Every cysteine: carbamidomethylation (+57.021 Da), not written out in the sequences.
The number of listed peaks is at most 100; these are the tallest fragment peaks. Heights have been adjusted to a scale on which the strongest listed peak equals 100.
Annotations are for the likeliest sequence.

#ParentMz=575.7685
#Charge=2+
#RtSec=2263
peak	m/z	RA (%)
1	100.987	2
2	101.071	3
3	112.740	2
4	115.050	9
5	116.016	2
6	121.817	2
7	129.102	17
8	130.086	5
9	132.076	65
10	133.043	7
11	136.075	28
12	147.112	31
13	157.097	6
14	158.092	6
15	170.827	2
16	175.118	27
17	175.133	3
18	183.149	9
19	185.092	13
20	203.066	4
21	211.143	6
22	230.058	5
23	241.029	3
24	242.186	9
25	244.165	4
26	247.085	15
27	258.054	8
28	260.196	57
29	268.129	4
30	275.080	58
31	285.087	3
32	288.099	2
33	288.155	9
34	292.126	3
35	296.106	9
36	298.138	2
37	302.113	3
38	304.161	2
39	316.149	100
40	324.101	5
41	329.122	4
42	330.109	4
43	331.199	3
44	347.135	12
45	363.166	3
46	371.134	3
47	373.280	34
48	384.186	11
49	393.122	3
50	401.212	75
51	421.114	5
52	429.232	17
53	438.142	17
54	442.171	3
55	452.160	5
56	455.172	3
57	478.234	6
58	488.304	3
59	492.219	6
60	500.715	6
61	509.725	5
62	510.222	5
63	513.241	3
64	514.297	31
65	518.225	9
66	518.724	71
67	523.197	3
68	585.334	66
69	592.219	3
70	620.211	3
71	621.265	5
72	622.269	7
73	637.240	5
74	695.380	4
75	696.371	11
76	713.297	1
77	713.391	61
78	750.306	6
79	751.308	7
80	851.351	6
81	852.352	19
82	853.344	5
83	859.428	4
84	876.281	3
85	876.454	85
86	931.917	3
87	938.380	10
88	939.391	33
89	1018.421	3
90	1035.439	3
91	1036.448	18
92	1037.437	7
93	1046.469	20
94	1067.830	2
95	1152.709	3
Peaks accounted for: y_1 175.12, y_2 304.16, y_3 401.21, y_4 514.30, y_5 585.33, y_6 713.39, y_7 876.45, b_2 275.08, b_3 438.14, b_5 637.24, y_1-17 158.09, y_3-17 384.19, y_6-18 695.38, y_6-17 696.37, y_7-17 859.43, b_2-17 258.05, b_3-17 421.11, b_5-17 620.21, a_2 247.09, int YQ 292.13, int CY-28 296.11, int CY 324.10, int YQA 363.17, int CYQ 452.16, int CYQA 523.20, Imm-Q 101.07, Imm-C(cam) 133.04, Imm-Y 136.08
Candidates:
* NCYQALPER - 99%
Modifications: only the fixed ones
Precursor mass error: -1.1 ppm
Matched intensity: 43%
Cleavages seen: 7 of 8
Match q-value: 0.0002
Residues whose order the peaks leave open: N1-C2
Likely also present: IPSTEEMADR, 2+, precursor 574.76. Ions: b_2 211.14, y_4 492.22, y_5 621.27, y_6 750.31, y_7 851.35, y_8 938.38, y_9 1035.44

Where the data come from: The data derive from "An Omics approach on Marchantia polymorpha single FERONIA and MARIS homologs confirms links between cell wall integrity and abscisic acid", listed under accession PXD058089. The biological source of the sample is Marchantia polymorpha. The sample: run type: fraction series; material: thallus with rhizoids; pooled conditions: Tak-1, Tak-2, Mpfer-1, Mpmri-1; extract: strong cation exchange fractionation; fraction: SCX fraction 6. The proteins underwent trypsin digestion. Peptides were fragmented with HCD and the spectra were recorded on Q Exactive Plus.